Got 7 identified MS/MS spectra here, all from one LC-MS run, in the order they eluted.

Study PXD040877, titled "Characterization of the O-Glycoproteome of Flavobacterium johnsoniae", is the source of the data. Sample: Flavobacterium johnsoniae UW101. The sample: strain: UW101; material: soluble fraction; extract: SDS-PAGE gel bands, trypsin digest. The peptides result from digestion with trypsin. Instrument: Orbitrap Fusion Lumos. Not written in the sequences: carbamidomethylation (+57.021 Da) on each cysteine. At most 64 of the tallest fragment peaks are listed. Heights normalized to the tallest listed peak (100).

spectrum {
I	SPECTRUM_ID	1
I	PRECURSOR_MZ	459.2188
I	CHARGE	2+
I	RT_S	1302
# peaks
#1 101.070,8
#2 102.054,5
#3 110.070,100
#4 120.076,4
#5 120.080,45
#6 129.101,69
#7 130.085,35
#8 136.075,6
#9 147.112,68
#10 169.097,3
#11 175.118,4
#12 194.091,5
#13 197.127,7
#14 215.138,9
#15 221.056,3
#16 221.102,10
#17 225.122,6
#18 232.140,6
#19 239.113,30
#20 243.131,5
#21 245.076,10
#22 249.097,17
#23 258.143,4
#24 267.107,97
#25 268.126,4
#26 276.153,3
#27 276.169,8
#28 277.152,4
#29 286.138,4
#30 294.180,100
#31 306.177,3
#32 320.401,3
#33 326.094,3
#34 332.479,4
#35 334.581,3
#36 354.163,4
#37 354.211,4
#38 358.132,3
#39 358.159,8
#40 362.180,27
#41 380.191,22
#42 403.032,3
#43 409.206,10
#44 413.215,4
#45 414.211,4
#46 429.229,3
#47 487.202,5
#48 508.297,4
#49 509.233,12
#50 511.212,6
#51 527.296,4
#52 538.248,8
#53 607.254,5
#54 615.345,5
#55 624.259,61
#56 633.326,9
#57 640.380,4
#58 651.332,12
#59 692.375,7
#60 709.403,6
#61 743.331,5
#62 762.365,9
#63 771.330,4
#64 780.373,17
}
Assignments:
102.054  imm(E)
110.070  imm(H)
120.080  imm(F)
129.101  y1-H2O
130.085  y1-NH3
147.112  y1
215.138  internal-EI-CO
225.122  internal-EI-H2O
239.113  a2
243.131  internal-EI
245.076  internal-ED
249.097  b2-H2O
267.107  b2
276.169  y2-H2O
277.152  y2-NH3
294.180  y2
358.159  internal-IED
362.180  b3-H2O
380.191  b3
409.206  y3
487.202  internal-EIED
509.233  b4
538.248  y4
624.259  b5
633.326  y5-H2O
651.332  y5
743.331  a6
762.365  y6-H2O
771.330  b6
780.373  y6
Candidate peptides:
1) HEIEDFK | 99%
Modifications: none
Molecular formula: C41H60N10O14
Taxon: Flavobacterium johnsoniae
Precursor neutral mass: 916.423 Da

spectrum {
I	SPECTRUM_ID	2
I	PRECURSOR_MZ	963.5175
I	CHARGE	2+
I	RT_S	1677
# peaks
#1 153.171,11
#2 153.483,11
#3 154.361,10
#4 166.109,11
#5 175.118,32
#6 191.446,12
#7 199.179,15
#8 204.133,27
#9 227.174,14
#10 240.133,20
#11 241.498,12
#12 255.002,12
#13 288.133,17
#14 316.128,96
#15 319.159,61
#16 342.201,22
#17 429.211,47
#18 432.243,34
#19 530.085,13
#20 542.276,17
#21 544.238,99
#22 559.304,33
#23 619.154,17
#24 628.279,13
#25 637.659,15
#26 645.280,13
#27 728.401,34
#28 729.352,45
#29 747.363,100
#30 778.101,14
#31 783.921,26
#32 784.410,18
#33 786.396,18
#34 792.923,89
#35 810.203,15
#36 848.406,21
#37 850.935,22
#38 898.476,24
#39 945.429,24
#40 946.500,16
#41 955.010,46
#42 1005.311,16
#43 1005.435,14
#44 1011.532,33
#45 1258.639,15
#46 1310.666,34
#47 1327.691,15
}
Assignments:
175.118  y1
199.179  a2
227.174  b2
342.201  b3
542.276  y4-NH3
559.304  y4
728.401  y13^2
783.921  y14-H2O^2
784.410  y14-NH3^2
792.923  y14^2
898.476  b8
955.010  precursor-NH3^2
1011.532  y9-NH3
1310.666  y12-NH3
1327.691  y12
Candidate peptides:
1) ILDEKGEILLAGDNNRR | 90%
Modifications: none
Molecular formula: C81H140N26O28
Taxon: Flavobacterium johnsoniae
Precursor neutral mass: 1925.020 Da

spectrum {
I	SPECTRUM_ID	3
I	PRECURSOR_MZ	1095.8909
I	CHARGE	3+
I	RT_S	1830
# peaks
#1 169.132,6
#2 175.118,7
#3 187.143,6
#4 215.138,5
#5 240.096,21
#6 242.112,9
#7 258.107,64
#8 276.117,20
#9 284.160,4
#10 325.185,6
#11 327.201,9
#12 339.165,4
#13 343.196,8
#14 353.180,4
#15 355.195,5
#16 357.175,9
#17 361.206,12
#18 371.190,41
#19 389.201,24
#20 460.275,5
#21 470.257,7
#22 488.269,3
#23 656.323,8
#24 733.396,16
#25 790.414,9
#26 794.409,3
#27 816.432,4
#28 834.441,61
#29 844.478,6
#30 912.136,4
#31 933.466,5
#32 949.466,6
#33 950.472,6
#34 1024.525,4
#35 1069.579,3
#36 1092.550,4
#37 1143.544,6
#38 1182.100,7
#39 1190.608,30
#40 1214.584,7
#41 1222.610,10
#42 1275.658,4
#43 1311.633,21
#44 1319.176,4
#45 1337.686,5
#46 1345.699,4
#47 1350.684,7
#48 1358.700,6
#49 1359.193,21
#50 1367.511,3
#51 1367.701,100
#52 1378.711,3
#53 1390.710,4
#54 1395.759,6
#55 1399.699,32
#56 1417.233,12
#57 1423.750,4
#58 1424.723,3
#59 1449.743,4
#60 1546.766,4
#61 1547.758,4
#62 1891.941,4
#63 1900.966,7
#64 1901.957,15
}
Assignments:
175.118  y1
187.143  internal-TI-CO
215.138  internal-TI
242.112  internal-PSG
258.107  b3-H2O
276.117  b3
284.160  internal-VPS
325.185  internal-QTL-H2O
343.196  internal-QTL
355.195  internal-PSGI
361.206  a4
371.190  b4-H2O
389.201  b4
460.275  a5
470.257  b5-H2O
488.269  b5
656.323  y13^2
733.396  y7
816.432  y8-H2O
834.441  y8
949.466  y9
950.472  y9 isotope
1143.544  y11
1190.608  y23-CH4SO^2
1214.584  y12
1222.610  y23^2
1311.633  y13
1367.701  y27-CH4SO^2
1390.710  y27-H2O^2
1399.699  y27^2
1424.723  y14
1547.758  b31-NH3^2
Candidate peptides:
1) SSTIVPSGIPVHRPM(+15.99)GQTLPAGHDTPVFGASR | 90%
Modifications: oxidation on M15
Molecular formula: C143H229N43O44S
Taxon: Flavobacterium johnsoniae
Precursor neutral mass: 3284.651 Da

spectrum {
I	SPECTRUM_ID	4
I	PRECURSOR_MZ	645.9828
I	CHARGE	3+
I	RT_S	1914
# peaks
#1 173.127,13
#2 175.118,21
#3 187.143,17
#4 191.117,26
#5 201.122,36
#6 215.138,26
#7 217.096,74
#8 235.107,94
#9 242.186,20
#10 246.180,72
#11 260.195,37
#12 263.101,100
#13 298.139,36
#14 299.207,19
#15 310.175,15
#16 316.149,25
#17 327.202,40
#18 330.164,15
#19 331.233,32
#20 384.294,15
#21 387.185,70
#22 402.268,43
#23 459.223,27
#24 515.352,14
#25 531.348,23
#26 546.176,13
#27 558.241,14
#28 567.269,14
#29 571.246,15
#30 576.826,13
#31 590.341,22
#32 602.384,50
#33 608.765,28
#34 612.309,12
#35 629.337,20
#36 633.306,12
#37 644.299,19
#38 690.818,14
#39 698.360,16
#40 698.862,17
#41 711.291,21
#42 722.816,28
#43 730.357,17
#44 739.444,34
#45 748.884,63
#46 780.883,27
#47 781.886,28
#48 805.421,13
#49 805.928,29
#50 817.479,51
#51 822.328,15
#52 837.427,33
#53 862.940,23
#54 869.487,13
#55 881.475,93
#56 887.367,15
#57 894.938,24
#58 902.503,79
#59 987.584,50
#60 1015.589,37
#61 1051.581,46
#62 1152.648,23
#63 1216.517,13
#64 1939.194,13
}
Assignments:
173.127  y3^2
235.107  a2
246.180  y2
263.101  b2
330.164  internal-DLT
402.268  y4
459.223  b4-H2O
515.352  y5
546.176  internal-TCM(+15.99)H
576.826  y10^2
602.384  y6
698.360  y12-CH4SO^2
698.862  y12-CH4SO^2 isotope
730.357  y12^2
739.444  y7
748.884  y13-CH4SO^2
780.883  y13^2
805.421  y14-CH4SO^2
837.427  y14^2
862.940  y15-CH4SO^2
894.938  y15^2
902.503  y8
1015.589  y9
1152.648  y10
Candidate peptides:
1) FDLTCM(+15.99)HIYHSLGVVK | 99%
Modifications: oxidation on M6
Molecular formula: C87H134N22O24S2
Taxon: Flavobacterium johnsoniae
Precursor neutral mass: 1934.927 Da

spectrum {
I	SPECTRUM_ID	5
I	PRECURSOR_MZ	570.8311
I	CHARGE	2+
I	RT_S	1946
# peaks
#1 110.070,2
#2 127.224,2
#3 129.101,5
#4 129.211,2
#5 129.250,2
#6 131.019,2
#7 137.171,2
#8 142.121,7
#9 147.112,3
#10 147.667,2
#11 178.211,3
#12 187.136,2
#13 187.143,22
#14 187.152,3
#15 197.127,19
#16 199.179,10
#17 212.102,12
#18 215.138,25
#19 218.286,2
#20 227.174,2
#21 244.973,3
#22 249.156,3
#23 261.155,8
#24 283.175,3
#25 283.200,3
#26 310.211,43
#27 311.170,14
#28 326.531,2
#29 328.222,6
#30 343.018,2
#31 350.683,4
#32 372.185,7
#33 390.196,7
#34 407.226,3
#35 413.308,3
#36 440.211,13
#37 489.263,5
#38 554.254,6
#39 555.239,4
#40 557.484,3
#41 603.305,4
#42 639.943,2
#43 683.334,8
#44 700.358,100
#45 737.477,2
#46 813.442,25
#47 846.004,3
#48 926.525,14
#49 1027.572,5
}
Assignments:
129.101  y1-H2O
147.112  y1
187.143  a2
197.127  b2-H2O
199.179  internal-II-CO
212.102  internal-PN
215.138  b2
227.174  internal-II
261.155  y2
310.211  b3-H2O
311.170  internal-PNV
328.222  b3
350.683  y6^2
372.185  y3-H2O
390.196  y3
407.226  y7^2
440.211  internal-PNVE
489.263  y4
554.254  internal-PNVEN
603.305  y5
683.334  y6-NH3
700.358  y6
813.442  y7
926.525  y8
1027.572  y9
Candidate peptides:
1) ITIIPNVENK | 99%
Modifications: none
Molecular formula: C51H89N13O16
Taxon: Flavobacterium johnsoniae
Precursor neutral mass: 1139.648 Da

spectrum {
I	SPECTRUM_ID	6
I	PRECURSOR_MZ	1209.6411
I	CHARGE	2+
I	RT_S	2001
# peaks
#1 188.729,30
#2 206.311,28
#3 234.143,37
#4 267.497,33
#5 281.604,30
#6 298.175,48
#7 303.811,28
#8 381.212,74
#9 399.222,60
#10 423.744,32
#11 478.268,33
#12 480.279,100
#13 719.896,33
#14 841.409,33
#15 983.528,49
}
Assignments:
234.143  y2
298.175  b3
381.212  b4-H2O
399.222  b4
478.268  y4
480.279  b5-H2O
983.528  b9
Candidate peptides:
1) TPVTVIDKEVTWDKTQVIMSK | 90%
Modifications: none
Molecular formula: C108H180N26O34S
Taxon: Flavobacterium johnsoniae
Precursor neutral mass: 2417.268 Da

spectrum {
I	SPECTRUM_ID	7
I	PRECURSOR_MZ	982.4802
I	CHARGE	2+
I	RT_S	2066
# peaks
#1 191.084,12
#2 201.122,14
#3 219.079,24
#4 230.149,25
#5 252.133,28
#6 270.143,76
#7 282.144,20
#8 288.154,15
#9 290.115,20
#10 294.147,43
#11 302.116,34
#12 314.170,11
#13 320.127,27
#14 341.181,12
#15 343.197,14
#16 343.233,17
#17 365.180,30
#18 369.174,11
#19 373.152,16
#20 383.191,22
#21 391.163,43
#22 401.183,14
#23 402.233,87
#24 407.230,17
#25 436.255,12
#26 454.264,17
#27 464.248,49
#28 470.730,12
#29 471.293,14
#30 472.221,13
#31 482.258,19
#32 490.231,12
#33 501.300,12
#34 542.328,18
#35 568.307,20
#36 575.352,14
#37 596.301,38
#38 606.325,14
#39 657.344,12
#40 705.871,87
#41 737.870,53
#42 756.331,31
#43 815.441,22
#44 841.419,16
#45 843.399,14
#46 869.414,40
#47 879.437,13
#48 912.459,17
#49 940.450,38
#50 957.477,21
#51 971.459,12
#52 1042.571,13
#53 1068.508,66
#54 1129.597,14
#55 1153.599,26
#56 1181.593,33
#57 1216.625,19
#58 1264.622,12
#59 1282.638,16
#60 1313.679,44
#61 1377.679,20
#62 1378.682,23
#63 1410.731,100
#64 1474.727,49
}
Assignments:
201.122  b2
230.149  y2-CH4SO
270.143  b3-H2O
282.144  internal-PPS
288.154  b3
290.115  internal-SMA
294.147  y2
302.116  internal-TSM-H2O
320.127  internal-TSM
343.233  y3-CH4SO
369.174  internal-PPSS
391.163  internal-TSMA
401.183  b4-H2O
407.230  y3
471.293  y4-CH4SO
472.221  b5-H2O
490.231  b5
542.328  y5-CH4SO
606.325  y5
705.871  y14-CH4SO^2
737.870  y14^2
815.441  y7-CH4SO
879.437  y7
1042.571  y10-CH4SO
1129.597  y11-CH4SO
1216.625  y12-CH4SO
1313.679  y13-CH4SO
1377.679  y13
1378.682  y13 isotope
1410.731  y14-CH4SO
1474.727  y14
Candidate peptides:
1) VTSMAPPSSGGICLAQIM(+15.99)K | 90%
Modifications: oxidation on M18
Molecular formula: C82H142N22O27S3
Taxon: Flavobacterium johnsoniae
Precursor neutral mass: 1962.946 Da